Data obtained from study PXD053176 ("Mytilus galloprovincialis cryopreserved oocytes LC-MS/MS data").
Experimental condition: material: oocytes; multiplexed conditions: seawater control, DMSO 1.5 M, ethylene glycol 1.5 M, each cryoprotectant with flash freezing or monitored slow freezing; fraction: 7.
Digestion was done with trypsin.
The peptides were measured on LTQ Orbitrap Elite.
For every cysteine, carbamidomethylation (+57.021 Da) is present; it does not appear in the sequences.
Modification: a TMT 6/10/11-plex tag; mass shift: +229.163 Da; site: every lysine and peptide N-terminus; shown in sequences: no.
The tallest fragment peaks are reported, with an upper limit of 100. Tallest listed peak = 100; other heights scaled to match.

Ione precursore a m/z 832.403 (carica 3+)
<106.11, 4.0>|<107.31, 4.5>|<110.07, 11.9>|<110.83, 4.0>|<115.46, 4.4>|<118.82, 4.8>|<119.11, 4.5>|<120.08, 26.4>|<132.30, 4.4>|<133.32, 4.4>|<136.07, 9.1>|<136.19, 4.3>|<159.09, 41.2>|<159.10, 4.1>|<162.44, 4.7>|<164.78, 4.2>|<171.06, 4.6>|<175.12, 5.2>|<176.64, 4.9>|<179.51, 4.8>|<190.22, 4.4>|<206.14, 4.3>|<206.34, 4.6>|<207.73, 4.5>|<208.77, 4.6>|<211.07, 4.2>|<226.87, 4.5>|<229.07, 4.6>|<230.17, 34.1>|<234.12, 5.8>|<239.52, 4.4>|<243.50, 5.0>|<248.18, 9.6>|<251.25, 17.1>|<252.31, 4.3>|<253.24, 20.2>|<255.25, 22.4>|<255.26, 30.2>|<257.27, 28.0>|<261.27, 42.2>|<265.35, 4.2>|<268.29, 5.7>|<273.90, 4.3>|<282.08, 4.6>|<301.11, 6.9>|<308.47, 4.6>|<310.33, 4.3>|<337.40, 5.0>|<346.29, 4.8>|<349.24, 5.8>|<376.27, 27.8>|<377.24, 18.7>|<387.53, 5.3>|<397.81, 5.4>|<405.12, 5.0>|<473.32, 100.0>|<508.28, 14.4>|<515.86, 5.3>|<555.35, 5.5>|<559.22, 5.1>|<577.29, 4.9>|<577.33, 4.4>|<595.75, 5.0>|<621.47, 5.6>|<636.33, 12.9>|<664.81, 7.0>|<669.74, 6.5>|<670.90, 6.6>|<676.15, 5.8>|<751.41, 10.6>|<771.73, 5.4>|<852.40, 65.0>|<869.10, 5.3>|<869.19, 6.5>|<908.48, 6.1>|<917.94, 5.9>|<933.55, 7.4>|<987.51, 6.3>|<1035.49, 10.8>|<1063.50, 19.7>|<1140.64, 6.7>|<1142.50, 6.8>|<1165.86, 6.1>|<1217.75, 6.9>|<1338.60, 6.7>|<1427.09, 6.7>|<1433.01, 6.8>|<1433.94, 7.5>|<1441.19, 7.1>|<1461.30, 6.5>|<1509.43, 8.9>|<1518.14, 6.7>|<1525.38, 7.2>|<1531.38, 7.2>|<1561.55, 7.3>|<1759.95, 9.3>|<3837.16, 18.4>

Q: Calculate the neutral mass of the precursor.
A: In daltons, 2494.187, from (m/z − 1.00728) × 3.

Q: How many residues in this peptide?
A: Peptide length = 16 residues.

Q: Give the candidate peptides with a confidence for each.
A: FMQTDPNWSNFFYDPK (confidence 0.99)

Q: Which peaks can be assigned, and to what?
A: 376.27 y1 +K | 473.32 y2 +P | 751.41 y4 +YD | 377.24 b1 +F | 508.28 b2 +M | 636.33 b3 +Q | 852.40 b5 +TD | 1063.50 b7 +PN | 349.24 a1 | 120.08 Imm-F | 136.07 Imm-Y | 159.09 Imm-W | 230.17 whole tag

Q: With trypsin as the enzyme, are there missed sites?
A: No.

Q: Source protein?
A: AarF domain-containing kinase (MGAL_10B003965, A0A8B6E1U6), residues 783 to 798.

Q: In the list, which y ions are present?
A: y1, y2 and y4.

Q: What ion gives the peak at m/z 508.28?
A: For m/z 508.28, the assignment is b2: the first 2 residues (FM), charge 1+.